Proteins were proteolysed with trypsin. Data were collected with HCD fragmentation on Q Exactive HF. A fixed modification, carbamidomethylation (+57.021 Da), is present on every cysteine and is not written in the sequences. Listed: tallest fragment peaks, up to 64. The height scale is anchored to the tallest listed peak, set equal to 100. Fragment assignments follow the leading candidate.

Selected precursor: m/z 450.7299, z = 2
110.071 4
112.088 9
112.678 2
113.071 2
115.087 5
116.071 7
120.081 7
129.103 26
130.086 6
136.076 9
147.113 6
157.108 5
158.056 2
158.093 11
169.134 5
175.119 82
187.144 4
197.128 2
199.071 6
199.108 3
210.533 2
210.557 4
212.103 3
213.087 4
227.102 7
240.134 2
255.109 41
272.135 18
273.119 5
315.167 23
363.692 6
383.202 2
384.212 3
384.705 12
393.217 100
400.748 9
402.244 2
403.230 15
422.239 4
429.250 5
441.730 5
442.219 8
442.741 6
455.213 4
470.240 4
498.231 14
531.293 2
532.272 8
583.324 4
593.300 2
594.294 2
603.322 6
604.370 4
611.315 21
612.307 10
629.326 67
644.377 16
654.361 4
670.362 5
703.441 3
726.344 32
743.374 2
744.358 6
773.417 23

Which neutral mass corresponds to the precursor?
899.445 Da, where the mass equals 2 times (m/z − 1.00728).

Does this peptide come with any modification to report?
None to report.

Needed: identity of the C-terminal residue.
Arginine [R].

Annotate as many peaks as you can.
112.088 (Imm-R-NH3), 157.108 (y1-H2O), 158.093 (y1-NH3), 175.119 (y1), 199.108 (int PE-CO), 227.102 (int PE), 255.109 (b2-NH3), 272.135 (b2), 273.119 (y2-NH3), 315.167 (y5++), 383.202 (int RPE), 384.212 (y6-H2O++), 384.705 (y6-NH3++), 393.217 (y6++), 403.230 (y3), 441.730 (parent-H2O++), 442.219 (parent-NH3++), 455.213 (int PELD), 470.240 (a4), 498.231 (b4), 532.272 (y4), 583.324 (a5), 593.300 (b5-H2O), 594.294 (b5-NH3), 611.315 (b5), 629.326 (y5), 726.344 (b6)

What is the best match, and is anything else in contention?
{"DRPELDR": 0.99}

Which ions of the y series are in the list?
y1, y3, y4, y5 and y6.

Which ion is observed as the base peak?
Ion: y6++. m/z: 393.217. Corresponds to the last 6 residues (RPELDR), charge 2+.

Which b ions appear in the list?
b2, b4, b5 and b6.

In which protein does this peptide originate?
Isoleucine--tRNA ligase (ileS, Q182V2), residues 674 to 680.